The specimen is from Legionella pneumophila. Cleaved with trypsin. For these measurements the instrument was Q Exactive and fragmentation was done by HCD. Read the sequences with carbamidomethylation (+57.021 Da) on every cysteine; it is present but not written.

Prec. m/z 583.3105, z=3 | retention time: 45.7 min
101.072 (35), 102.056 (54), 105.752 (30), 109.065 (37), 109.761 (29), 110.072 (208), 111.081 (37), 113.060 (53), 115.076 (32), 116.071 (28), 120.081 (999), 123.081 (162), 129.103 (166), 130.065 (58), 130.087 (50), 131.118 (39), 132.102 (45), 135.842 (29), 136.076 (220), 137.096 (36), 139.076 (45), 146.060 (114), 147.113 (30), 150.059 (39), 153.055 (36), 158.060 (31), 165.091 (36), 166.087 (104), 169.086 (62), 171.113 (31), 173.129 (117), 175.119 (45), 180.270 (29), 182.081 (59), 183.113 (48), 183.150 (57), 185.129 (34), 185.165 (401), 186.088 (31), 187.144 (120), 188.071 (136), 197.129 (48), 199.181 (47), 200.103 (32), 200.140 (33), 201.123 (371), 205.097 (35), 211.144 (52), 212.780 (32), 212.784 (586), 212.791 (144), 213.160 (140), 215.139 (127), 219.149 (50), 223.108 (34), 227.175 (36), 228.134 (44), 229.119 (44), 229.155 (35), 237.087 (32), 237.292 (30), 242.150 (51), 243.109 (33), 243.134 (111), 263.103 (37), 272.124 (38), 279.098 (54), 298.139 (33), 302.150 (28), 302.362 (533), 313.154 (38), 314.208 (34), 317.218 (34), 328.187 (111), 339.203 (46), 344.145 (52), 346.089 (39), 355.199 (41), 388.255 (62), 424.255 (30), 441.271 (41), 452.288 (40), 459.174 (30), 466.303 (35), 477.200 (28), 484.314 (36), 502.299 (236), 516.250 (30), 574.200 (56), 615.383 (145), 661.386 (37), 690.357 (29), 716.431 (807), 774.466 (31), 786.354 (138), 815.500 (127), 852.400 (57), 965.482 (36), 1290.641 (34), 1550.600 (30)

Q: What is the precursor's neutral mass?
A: Applying (m/z − 1.00728) × 3 yields 1746.910 Da.

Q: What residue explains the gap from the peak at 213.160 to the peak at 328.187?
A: Here the gap is 115.027, a match for aspartate (D) with its residue mass of 115.027.

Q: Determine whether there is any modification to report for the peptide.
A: No, there is none to report.

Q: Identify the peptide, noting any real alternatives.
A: VIDIDDDFVTLNAGLK
Confidence: confident, 99%

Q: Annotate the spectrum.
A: Imm-F 120.081, y1-H2O 129.103, y1-NH3 130.087, y1 147.113, a2 185.165, b2 213.160, int(AGL) 242.150, int(NAG) 243.109, int(VTL) 314.208, y3 317.218, b3 328.187, int(DID) 344.145, int(DDD) 346.089, y4 388.255, b4 441.271, int(DIDD) 459.174, int(DDFV) 477.200, y5 502.299, y6 615.383, y7 716.431, b7 786.354, y8 815.500

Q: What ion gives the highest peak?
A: m/z 120.081 is Imm-F: the immonium ion of phenylalanine.